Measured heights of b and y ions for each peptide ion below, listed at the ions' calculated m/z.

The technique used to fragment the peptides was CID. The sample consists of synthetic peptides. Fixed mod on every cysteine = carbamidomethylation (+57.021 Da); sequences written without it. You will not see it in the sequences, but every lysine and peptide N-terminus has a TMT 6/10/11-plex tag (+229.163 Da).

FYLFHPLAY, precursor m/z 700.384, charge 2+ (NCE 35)
253.118 <0.01> (y2)
463.255 <0.26> (y4)
469.260 <0.28> (b5++)
517.787 <0.08> (b6++)
540.302 <0.01> (b2)
574.329 <0.55> (b7++)
600.314 <0.02> (y5)
609.847 <1.00> (b8++)
653.386 <0.04> (b3)
800.454 <0.22> (b4)
937.513 <0.59> (b5)

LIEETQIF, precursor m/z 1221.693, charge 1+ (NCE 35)
343.254 <0.02> (b1)
456.338 <0.11> (b2)
585.381 <0.21> (b3)
714.424 <0.40> (b4)
815.471 <0.68> (b5)
879.446 <0.01> (y7)
943.530 <0.75> (b6)
1056.614 <1.00> (b7)

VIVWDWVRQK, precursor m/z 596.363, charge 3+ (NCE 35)
329.239 <0.05> (b1)
330.721 <0.01> (y3++)
376.276 <0.08> (y1)
380.256 <0.01> (y4++)
442.323 <0.06> (b2)
473.295 <1.00> (y5++)
504.334 <0.08> (y2)
530.809 <0.02> (y6++)
541.391 <0.08> (b3)
623.848 <0.04> (y7++)
642.377 <0.05> (b8++)
673.383 <0.04> (y8++)
706.406 <0.03> (b9++)
727.470 <0.02> (b4)
729.925 <0.20> (y9++)
842.497 <0.44> (b5)
1028.577 <0.02> (b6)

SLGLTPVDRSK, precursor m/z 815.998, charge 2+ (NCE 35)
317.202 <0.09> (b1)
376.276 <0.09> (y1)
430.286 <0.12> (b2)
463.308 <0.08> (y2)
465.782 <0.03> (y6++)
487.308 <0.17> (b3)
516.306 <0.03> (y7++)
572.848 <0.12> (y8++)
584.848 <0.05> (b9++)
600.392 <0.30> (b4)
601.359 <0.09> (y9++)
619.409 <1.00> (y3)
628.364 <0.03> (b10++)
657.901 <0.16> (y10++)
701.440 <0.42> (b5)
734.436 <0.08> (y4)
798.492 <0.23> (b6)
897.561 <0.03> (b7)
930.557 <0.44> (y6)
1012.588 <0.78> (b8)
1031.605 <0.20> (y7)
1144.689 <0.06> (y8)
1168.689 <0.03> (b9)
1201.710 <0.20> (y9)
1255.721 <0.03> (b10)
1314.794 <0.08> (y10)

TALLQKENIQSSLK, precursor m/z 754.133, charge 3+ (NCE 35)
331.218 <0.06> (b1)
332.216 <0.02> (y4++)
376.276 <0.40> (y1)
402.255 <0.14> (b2)
489.360 <0.10> (y2)
509.808 <0.03> (y7++)
515.339 <0.19> (b3)
557.373 <0.16> (b6++)
574.330 <0.08> (y8++)
576.392 <0.16> (y3)
621.895 <0.36> (b7++)
628.423 <0.16> (b4)
663.424 <0.36> (y4)
678.916 <1.00> (b8++)
735.458 <0.76> (b9++)
756.482 <0.10> (b5)
791.482 <0.27> (y5)
799.488 <0.36> (b10++)
816.988 <0.22> (y10++)
843.004 <0.06> (b11++)
873.530 <0.35> (y11++)
886.520 <0.06> (b12++)
904.567 <0.38> (y6)
930.072 <0.19> (y12++)
943.062 <0.27> (b13++)
965.591 <0.29> (y13++)
1018.609 <0.30> (y7)
1147.652 <0.10> (y8)
1504.910 <0.03> (y9)

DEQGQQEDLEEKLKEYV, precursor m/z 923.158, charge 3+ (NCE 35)
345.197 <0.11> (b1)
474.240 <0.10> (b2)
602.298 <0.10> (b3)
619.400 <0.19> (y6++)
659.320 <0.05> (b4)
683.921 <0.13> (y7++)
748.442 <0.07> (y8++)
767.450 <0.14> (y4)
787.378 <0.52> (b5)
804.984 <1.00> (y9++)
862.498 <0.10> (y10++)
880.534 <0.12> (y5)
915.437 <0.01> (b6)
944.470 <0.16> (b12++)
991.048 <0.05> (y12++)
1001.012 <0.09> (b13++)
1044.479 <0.11> (b7)
1055.078 <0.02> (y13++)
1083.588 <0.19> (y14++)
1147.618 <0.10> (y15++)
1159.506 <0.52> (b8)
1179.641 <0.01> (b14++)
1212.139 <0.11> (y16++)
1237.792 <0.05> (y6)
1272.591 <0.04> (b9)
1366.835 <0.04> (y7)
1401.633 <0.08> (b10)
1495.877 <0.02> (y8)
1530.676 <0.05> (b11)
1608.961 <0.02> (y9)